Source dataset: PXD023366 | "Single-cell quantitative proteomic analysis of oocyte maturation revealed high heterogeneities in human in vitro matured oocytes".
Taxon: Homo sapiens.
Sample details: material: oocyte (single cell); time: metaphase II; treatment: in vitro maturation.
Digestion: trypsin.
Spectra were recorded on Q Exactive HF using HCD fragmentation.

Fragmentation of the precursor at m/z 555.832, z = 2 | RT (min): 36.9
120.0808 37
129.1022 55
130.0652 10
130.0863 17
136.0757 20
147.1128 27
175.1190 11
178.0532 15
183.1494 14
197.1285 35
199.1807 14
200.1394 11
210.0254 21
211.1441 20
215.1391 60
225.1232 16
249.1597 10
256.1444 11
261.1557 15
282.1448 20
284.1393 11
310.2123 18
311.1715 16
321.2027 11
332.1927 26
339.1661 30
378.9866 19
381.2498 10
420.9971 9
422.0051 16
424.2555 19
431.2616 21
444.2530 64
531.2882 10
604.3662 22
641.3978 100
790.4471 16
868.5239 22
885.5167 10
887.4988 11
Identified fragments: 641.3978 -> y6, 215.1391 -> a2, 129.1022 -> y1-18, 339.1661 -> b4-18, 147.1128 -> y1, 332.1927 -> y3, 868.5239 -> y9, 431.2616 -> y4, 282.1448 -> b3-18, 211.1441 -> internal IP, 310.2123 -> internal PIV, 130.0863 -> y1-17, 225.1232 -> b2-18, 261.1557 -> y2, 183.1494 -> internal IP-28, 321.2027 -> y6^2, 381.2498 -> internal GIPI
Proposed peptides:
1) ELGGIPIVANK (confidence 99%)
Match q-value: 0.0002
Measured neutral mass: 1109.649 Da